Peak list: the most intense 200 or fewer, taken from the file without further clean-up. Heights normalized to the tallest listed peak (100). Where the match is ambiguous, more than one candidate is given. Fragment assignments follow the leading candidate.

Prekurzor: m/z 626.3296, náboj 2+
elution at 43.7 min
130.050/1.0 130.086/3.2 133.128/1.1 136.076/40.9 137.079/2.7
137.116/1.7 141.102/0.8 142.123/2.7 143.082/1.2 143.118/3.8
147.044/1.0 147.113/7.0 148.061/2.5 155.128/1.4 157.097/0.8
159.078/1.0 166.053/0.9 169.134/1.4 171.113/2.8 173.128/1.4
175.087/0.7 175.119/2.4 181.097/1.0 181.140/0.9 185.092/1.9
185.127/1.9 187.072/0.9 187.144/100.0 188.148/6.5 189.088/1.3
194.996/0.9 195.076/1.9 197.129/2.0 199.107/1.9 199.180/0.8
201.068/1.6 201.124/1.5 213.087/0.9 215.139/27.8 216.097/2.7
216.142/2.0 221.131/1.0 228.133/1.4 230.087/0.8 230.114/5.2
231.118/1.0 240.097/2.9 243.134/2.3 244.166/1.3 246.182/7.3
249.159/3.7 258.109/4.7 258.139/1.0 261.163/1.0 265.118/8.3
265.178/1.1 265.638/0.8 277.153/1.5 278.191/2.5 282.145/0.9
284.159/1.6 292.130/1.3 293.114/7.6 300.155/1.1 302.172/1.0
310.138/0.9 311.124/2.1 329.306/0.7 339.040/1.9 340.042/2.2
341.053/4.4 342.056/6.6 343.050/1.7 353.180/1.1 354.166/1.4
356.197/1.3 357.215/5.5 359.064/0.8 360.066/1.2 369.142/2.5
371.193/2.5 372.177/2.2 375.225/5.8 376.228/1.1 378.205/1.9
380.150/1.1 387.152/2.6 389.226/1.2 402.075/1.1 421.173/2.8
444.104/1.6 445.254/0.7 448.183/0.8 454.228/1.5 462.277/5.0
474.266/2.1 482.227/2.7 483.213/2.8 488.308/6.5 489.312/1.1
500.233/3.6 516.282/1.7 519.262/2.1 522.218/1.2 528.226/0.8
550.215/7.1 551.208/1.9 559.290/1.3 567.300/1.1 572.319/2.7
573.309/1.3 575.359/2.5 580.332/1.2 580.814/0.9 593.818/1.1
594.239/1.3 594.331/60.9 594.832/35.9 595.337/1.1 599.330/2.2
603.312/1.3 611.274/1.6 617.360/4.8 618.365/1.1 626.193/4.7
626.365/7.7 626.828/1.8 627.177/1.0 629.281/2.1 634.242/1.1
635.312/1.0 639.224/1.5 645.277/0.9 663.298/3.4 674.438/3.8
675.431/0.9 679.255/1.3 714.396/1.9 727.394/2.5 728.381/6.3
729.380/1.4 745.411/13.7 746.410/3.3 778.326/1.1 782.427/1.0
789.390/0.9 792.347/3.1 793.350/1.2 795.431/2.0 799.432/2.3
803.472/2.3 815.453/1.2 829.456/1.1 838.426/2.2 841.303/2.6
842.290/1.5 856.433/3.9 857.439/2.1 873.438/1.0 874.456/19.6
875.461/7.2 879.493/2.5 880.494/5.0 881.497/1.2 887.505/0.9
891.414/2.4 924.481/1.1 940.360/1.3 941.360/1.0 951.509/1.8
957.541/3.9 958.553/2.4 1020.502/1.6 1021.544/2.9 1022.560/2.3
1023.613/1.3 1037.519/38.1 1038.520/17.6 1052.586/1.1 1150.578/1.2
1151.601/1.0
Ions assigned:
ion	m/z
a2	187.144
immonium Y	136.076
y8	1037.519
b2	215.139
y7	874.456
y8 iso1	1038.520
y6	745.411
int YE-CO	265.118
int YE	293.114
y2	246.182
y7 iso1	875.461
int YEQE	550.215
y1	147.113
y4	488.308
a2 iso1	188.148
y6-NH3	728.381
y3	375.225
y3-H2O	357.215
int EQ-CO	230.114
int EQ	258.109
int EQEI	500.233
y6 iso1	746.410
y1-NH3	130.086
int EQ-H2O	240.097
int YEQ	421.173
immonium Y iso1	137.079
int EQE	387.152
int EQE-H2O	369.142
y6-H2O	727.394
int QEI	371.193
int EI	243.134
int EIE	372.177
y8++	519.262
b2-H2O	197.129
b2 iso1	216.142
b3	378.205
int EIE-H2O	354.166
y6-NH3 iso1	729.380
y3 iso1	376.228
y4 iso1	489.312
int EQ-CO iso1	231.118
Likeliest peptide: TLYEQEIEVK
ID confidence: 0.99
PTMs: none
Theoretical neutral mass: 1250.6394 Da
Explained intensity: 53%
From protein: Procollagen galactosyltransferase 2 (COLGALT2, Q8IYK4)
Location: 362-371
Organism: Homo sapiens
Residues the ladder does not order: T1-L2, Q5-E6

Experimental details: Source species: Homo sapiens. The sample: strain: HAP1; material: cells; dose: 5 µM; time: 4 hours; extract: diGly (ubiquitin remnant) peptide enrichment. Protease: trypsin. Data were collected with HCD fragmentation on Q Exactive Plus.